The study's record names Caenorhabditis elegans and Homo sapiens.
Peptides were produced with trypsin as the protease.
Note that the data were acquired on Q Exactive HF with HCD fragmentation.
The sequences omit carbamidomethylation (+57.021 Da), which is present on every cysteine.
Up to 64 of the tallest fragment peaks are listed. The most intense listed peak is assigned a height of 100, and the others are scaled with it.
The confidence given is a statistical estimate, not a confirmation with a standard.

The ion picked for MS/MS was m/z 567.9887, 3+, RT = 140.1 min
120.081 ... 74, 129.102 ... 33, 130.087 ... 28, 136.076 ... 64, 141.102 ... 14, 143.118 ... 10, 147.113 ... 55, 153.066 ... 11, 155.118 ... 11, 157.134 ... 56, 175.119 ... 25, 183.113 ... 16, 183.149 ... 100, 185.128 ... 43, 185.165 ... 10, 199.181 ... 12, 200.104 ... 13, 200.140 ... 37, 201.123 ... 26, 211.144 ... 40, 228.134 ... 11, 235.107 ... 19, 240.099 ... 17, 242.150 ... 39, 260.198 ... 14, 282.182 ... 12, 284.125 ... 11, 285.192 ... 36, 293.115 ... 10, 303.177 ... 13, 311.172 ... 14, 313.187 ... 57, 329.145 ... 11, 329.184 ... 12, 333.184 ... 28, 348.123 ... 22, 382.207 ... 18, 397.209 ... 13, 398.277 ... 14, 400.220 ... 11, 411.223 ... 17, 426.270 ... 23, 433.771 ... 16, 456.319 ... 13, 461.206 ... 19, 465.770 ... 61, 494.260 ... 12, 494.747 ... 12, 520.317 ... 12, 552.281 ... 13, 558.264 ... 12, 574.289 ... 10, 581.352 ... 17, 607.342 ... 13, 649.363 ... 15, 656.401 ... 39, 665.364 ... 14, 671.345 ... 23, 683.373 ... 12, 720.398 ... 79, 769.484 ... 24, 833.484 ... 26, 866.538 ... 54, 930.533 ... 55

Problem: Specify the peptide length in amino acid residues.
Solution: It has 17 residues.

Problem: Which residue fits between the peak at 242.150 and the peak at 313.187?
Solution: The gap equals 71.037 and corresponds to alanine (A), which has a residue mass of 71.037.

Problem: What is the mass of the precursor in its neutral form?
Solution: Subtract 1.00728 from the m/z and multiply the result by 3: 1700.944 Da.

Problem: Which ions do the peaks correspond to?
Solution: {"129.102": "y(1)-H2O", "130.087": "y(1)-NH3", "147.113": "y(1)", "157.134": "a(2)", "185.128": "b(2)", "200.104": "int. AGA", "242.150": "b(3)", "260.198": "y(2)", "282.182": "int. API", "285.192": "a(4)", "313.187": "b(4)", "329.184": "int. GAIS", "348.123": "int. AEM(+15.99)", "398.277": "a(5)", "411.223": "int. PIAE", "426.270": "b(5)", "433.771": "y(8)-CH4SO(2+)", "456.319": "y(4)-CH4SO", "461.206": "int. IAEM(+15.99)", "465.770": "y(8)(2+)", "520.317": "y(4)", "558.264": "int. PIAEM(+15.99)", "649.363": "y(5)", "656.401": "y(6)-CH4SO", "671.345": "int. PIAEM(+15.99)L", "683.373": "b(8)-H2O", "720.398": "y(6)", "769.484": "y(7)-CH4SO", "833.484": "y(7)", "866.538": "y(8)-CH4SO", "930.533": "y(8)"}

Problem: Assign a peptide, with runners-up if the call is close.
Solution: LAGAISSTAPIAEM(+15.99)LIK (99%)

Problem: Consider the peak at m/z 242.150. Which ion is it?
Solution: Ion: b(3). m/z: 242.150. Corresponds to the first 3 residues (LAG), charge 1+.